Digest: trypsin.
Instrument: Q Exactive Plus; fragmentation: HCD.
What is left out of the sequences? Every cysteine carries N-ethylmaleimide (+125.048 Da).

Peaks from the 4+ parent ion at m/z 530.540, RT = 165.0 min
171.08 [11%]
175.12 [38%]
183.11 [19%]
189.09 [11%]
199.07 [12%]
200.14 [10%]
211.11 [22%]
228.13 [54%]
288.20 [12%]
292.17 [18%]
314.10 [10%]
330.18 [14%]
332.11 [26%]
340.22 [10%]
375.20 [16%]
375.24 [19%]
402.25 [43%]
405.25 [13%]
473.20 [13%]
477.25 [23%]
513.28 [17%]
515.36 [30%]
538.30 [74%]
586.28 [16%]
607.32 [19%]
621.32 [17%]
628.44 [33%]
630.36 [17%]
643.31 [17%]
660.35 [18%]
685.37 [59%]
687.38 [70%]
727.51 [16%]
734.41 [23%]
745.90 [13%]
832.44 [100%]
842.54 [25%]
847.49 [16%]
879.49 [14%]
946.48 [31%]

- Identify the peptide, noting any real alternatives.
  YKITDIIGKDDGLGVENLR (99%)

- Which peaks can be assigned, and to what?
  y1+: 175.12
internal GLG: 228.13
y2+: 288.20
b2+: 292.17
y3+: 402.25
b3+: 405.25
y4-H2O+: 513.28
b5+: 621.32
y5+: 630.36
b12++: 660.35
y6+: 687.38
b6+: 734.41
b7+: 847.49

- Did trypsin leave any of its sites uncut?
  Yes, 2: after K2 and K9.